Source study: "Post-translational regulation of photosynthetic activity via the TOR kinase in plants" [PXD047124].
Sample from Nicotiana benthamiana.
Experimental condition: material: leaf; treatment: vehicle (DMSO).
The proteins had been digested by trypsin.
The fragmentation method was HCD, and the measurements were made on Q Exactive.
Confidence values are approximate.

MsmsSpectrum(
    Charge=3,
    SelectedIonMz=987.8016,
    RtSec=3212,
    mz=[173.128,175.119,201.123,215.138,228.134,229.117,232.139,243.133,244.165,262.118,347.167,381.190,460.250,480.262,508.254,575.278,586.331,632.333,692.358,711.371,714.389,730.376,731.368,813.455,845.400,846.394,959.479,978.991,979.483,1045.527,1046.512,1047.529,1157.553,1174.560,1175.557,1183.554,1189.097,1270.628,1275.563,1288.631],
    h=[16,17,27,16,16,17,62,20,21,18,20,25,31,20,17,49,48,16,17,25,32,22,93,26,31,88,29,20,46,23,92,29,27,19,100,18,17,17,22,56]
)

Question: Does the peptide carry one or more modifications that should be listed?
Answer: Yes. On the peptide: deamidation on N26.

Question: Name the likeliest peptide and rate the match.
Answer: GFGFVTYSSAEEVNNAIESLDGVDLN[Deamidated]GR (0.99)

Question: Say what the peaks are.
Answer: 175.12 (y1), 232.14 (y2), 347.17 (y3), 460.25 (y4), 575.28 (y5), 731.37 (y7), 846.39 (y8), 959.48 (y9), 1046.51 (y10), 1175.56 (y11), 1288.63 (y12), 262.12 (b3), 508.25 (b5), 1270.63 (y12-H2O), 480.26 (a5), 173.13 (VT-CO internal), 201.12 (VT internal), 215.14 (IE-CO internal), 229.12 (EV internal), 243.13 (IE internal)

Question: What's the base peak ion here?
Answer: The annotation at m/z 1175.557 is y11, which stands for the last 11 residues (ESLDGVDLNGR), charge 1+.